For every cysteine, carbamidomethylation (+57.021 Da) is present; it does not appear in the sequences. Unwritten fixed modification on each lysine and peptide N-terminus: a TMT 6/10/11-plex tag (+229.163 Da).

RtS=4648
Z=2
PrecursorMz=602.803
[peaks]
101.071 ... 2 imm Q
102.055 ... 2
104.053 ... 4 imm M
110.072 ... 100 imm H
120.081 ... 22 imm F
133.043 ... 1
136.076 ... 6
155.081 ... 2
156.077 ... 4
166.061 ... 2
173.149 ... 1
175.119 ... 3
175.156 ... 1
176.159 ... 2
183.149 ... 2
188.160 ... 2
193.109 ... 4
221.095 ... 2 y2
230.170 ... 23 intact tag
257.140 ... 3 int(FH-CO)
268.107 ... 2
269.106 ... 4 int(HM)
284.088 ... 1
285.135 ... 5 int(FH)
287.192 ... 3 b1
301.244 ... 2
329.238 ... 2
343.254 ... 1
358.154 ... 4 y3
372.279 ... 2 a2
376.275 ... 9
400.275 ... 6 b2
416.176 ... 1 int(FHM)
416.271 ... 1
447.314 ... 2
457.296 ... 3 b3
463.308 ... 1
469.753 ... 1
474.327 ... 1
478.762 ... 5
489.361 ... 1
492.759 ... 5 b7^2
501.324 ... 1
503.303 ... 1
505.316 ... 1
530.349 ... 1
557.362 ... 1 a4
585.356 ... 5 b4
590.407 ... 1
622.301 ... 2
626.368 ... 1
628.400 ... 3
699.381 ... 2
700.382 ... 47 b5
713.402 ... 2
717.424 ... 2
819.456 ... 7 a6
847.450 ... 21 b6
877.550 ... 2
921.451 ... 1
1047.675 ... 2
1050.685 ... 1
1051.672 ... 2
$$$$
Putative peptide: GLGQDFHMA (prob. 99%)
Mods: only the fixed ones
Chemical formula: C50[13C]4H82N13[15N]O15S
Theoretical neutral mass: 1203.5909 Da
Intensity explained: 76%
Bonds covered: 7 of 8
Precursor neutral mass: 1203.591 Da
Peptide ends: one end was not made by the enzyme
Residues the ladder does not order: M8-A9

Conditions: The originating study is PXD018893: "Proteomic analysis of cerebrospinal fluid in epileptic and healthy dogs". The sample was obtained from Canis lupus familiaris. CSF proteins (35 µg) reduced, alkylated, acetone-precipitated, trypsin-digested, TMT sixplex labelled with pooled internal standard; nanoLC on 50 cm PepMap C18, 120 min gradient, Q Exactive Plus positive mode DDA Top8 with HCD. Experimental condition: material: cerebrospinal fluid. Peptides were produced with trypsin as the protease. For these measurements the instrument was Q Exactive Plus.